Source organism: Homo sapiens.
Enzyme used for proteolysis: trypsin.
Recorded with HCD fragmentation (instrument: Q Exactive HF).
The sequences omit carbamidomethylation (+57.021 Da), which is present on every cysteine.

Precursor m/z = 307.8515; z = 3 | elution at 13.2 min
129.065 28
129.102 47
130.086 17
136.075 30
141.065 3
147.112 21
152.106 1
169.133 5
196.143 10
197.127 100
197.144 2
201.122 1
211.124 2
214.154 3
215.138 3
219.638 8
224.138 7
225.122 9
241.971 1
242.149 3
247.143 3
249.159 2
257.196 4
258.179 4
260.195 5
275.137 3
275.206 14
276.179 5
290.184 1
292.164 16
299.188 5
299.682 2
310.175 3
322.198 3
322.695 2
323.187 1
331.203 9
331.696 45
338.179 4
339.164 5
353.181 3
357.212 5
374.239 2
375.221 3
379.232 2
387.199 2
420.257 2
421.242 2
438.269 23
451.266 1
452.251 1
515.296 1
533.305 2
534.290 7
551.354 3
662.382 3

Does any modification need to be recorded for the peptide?
Nope.

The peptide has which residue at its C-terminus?
K = lysine.

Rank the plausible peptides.
EIQIYKK
Match confidence: 95%
Other possibilities: none

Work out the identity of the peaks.
129.10 y1-H2O
130.09 y1-NH3
136.08 imm. Y
147.11 y1
211.12 y3-NH3^2
215.14 a2
219.64 y3^2
225.12 b2-H2O
257.20 y2-H2O
258.18 y2-NH3
275.21 y2
276.18 y4^2
331.70 y5-NH3^2
353.18 b3-H2O
420.26 y3-H2O
421.24 y3-NH3
438.27 y3
533.31 internal QIYK
551.35 y4
662.38 y5-NH3

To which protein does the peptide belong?
Apolipoprotein B-100 (APOB, P04114), residues 3767 to 3773.